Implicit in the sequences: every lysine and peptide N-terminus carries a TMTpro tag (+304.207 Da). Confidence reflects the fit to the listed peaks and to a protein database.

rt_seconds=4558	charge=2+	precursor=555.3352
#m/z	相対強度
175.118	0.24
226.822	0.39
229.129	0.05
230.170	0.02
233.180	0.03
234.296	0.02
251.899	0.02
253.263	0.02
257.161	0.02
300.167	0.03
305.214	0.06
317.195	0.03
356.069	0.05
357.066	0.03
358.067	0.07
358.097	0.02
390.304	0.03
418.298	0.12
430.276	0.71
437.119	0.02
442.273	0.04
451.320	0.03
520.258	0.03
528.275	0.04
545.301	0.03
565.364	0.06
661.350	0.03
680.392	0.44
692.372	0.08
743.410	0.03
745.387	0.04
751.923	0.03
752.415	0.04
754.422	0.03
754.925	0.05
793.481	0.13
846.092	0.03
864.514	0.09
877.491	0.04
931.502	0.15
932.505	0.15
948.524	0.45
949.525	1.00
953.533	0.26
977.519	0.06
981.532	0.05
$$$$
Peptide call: LFDLAAR
ID confidence: confident, 99%
Modified residues: only the fixed ones; Elemental formula: C45[13C]7H85N11[15N]2O13; Monoisotopic mass: 1108.6565 Da; Precursor mass error: -0.6 ppm; Share of listed intensity explained: 40%; Bonds covered: 6 of 6; Neutral mass: 1108.656 Da; Order taken from the database: none
Peak labels: y1+ (175.118); y3+ (317.195); y4+ (430.276); y5+ (545.301); y6+ (692.372); b1+ (418.298); b2+ (565.364); b3+ (680.392); b4+ (793.481); b5+ (864.514); y2-NH3+ (229.129); y3-NH3+ (300.167); y5-NH3+ (528.275); a1+ (390.304); tag ion (305.214)

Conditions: Proteins were cut into peptides with trypsin. For these measurements the instrument was Orbitrap Fusion Lumos.